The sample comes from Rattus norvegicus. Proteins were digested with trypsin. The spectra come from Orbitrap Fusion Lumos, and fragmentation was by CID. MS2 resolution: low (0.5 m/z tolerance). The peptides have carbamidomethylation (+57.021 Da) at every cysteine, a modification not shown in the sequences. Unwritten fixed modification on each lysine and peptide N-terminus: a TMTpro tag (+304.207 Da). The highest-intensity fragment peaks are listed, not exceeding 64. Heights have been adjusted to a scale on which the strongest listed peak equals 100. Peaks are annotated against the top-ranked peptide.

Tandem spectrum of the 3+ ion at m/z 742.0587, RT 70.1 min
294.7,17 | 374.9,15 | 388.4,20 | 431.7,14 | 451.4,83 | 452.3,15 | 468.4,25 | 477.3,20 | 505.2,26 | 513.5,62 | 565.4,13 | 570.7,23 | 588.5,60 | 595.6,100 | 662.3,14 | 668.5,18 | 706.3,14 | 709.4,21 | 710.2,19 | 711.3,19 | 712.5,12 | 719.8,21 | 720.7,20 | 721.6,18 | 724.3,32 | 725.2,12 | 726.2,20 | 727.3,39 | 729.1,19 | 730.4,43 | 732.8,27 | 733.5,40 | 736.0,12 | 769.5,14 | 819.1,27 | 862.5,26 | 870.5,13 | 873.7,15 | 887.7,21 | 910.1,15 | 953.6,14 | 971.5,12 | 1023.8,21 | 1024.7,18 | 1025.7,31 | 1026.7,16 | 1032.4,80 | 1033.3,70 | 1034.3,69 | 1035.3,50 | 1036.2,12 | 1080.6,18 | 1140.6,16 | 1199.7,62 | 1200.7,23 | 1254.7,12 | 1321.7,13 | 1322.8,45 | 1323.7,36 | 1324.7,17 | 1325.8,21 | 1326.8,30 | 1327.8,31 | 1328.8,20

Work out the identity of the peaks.
294.7  y2^2+
374.9  y3^2+ or y6-H2O^3+
451.4  y1
452.3  y1 M+1
477.3  a2 or b6-H2O^2+
505.2  b2
513.5  y5^2+
588.5  y2
668.5  b3
730.4  y3-H2O or b10-H2O^2+
769.5  b4
819.1  b11^2+
862.5  y4
870.5  b5
887.7  b12^2+
910.1  y12^2+
953.6  b6-H2O
971.5  b6
1025.7  y5
1026.7  y5 M+1
1140.6  y6
1199.7  b8
1200.7  b8 M+1

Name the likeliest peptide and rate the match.
TVYTTTLDYNCHK
P(correct): 0.99

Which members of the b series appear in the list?
b2, b3, b4, b5, b6, b8, b11 and b12.